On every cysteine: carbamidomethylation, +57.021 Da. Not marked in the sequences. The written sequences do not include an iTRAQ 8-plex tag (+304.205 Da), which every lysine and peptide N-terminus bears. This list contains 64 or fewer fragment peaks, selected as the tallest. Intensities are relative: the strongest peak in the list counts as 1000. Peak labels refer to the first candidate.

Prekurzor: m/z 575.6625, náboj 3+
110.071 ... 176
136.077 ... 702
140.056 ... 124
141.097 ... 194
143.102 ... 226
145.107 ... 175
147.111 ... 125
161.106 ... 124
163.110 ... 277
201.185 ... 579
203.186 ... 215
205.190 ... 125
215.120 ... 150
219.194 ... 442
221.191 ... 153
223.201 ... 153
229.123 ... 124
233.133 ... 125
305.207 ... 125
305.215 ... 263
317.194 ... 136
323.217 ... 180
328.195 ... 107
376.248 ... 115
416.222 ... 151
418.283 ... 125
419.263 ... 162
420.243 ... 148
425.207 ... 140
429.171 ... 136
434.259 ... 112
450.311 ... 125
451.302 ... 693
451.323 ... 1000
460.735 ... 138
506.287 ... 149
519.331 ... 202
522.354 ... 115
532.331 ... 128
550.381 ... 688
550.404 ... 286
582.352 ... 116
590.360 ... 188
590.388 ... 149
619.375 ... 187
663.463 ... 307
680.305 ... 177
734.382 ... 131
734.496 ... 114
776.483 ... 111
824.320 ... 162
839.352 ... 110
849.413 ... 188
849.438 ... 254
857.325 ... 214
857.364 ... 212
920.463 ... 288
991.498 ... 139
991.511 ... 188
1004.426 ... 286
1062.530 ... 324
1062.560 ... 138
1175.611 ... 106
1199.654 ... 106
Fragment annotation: y1 = 451.323; y2 = 550.381; y3 = 663.463; y4 = 734.496; b1 = 419.263; b2 = 506.287; b3 = 619.375; b4 = 734.382; b5 = 849.438; b6 = 920.463; b7 = 991.498; b8 = 1062.530; b9 = 1175.611; cleaved tag = 305.215
ID: NSLDDAAALVK
Match probability: 99%
Modified residues: only the fixed ones | Chemical formula: C61[13C]14H129N19[15N]2O24 | Mass error: -15.8 ppm | Intensity explained: 30% | Order taken from the database: none

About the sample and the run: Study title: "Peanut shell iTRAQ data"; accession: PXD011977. The sample was sourced from Arachis hypogaea. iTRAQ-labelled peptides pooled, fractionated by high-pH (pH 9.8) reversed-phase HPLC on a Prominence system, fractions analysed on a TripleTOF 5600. Conditions of this sample: run type: fraction series; material: shell; extract: high-pH reversed-phase peptide fraction; itraq channels: mixed treatment conditions. The peptides come from proteins digested with trypsin. Spectra were acquired on TripleTOF 5600.